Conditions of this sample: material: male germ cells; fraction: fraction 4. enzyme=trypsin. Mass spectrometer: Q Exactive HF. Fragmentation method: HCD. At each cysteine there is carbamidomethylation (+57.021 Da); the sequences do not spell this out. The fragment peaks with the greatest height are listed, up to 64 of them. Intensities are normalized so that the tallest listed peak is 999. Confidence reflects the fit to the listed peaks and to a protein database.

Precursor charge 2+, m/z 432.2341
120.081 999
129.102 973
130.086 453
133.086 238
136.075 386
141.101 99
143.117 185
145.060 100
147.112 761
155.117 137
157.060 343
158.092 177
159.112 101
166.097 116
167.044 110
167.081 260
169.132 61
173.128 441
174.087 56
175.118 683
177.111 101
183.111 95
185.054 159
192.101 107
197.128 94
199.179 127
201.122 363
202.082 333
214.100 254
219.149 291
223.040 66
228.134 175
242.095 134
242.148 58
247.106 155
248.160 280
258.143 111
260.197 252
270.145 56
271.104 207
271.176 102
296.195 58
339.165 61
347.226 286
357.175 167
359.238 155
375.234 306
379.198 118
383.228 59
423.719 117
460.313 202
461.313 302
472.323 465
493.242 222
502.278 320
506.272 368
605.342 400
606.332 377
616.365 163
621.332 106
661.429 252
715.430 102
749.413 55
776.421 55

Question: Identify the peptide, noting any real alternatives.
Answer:
1. SGLLNMTK	99%

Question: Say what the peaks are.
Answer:
147.112 y(1)
248.160 y(2)
379.198 y(3)
493.242 y(4)
606.332 y(5)
776.421 y(7)
145.060 b(2)
258.143 b(3)
129.102 y(1)-H2O
130.086 y(1)-NH3
423.719 parent-NH3^2+

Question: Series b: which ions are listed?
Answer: b2 and b3.

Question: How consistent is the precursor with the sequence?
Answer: Theory gives m/z 432.2364; the error is then -5.3 ppm.

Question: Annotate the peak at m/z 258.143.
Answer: What appears at m/z 258.143 is b(3), namely the first 3 residues (SGL), charge 1+.